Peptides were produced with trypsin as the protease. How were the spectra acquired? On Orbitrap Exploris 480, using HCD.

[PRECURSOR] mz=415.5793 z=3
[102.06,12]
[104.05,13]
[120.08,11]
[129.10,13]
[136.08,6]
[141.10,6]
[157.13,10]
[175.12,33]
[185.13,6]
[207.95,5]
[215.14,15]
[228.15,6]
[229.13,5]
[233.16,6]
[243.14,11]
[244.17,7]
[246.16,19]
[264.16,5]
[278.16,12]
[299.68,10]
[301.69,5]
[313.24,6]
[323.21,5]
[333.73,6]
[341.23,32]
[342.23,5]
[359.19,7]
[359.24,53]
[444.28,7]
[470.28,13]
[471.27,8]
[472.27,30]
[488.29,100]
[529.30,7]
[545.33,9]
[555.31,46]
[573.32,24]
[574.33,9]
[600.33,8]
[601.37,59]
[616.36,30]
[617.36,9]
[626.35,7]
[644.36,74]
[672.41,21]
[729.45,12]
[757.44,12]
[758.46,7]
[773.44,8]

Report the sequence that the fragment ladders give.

The precursor, m/z 415.5793 with charge state 3+, has neutral mass 1243.716 Da.

y series read C-terminus first; origin at water plus a proton (19.018):
y1 175.12: +156.10 = R
y2 246.16: +71.04 = A
y3 359.24: +113.08 = L/I
y4 488.29: +129.05 = E
y5 601.37: +113.08 = L/I
y6 672.41: +71.04 = A
Beyond the last y ion, up to the whole peptide (MH+): 572.31 = a stretch of undetermined residues

b ladder, starting at 1.007 for a proton, read from the N-terminus:
b2 228.15: +227.14 = possibly A + R, or L/I + N, or Q + V
b3 341.23: +113.08 = L/I
b4 472.27: +131.04 = M
b5 573.32: +101.05 = T
b6 644.36: +71.04 = A
b7 757.44: +113.08 = L/I

Reading, N- to C-terminus: <gap 227.14>LMTALELAR (unresolved stretches are given as masses). Any L could be I.

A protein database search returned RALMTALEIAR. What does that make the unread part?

RA weighs 227.138, for the gap of 227.14.
Its calculated mass is 1243.707 Da, and the precursor gives 1243.716.

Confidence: very strong, 99%
Ion assignments: 102.06: Imm-E, 104.05: Imm-M, 157.13: int. AL-CO, 175.12: y1, 185.13: int. AL, 215.14: int. LE-CO, 228.15: b2, 229.13: y2-NH3, 243.14: int. LE, 246.16: y2, 278.16: b5-H2O²⁺, 313.24: a3, 341.23: b3, 359.24: y3, 444.28: a4, 470.28: y4-H2O, 472.27: b4, 488.29: y4, 545.33: a5, 555.31: b5-H2O, 573.32: b5, 601.37: y5, 616.36: a6, 626.35: b6-H2O, 644.36: b6, 672.41: y6, 729.45: a7, 757.44: b7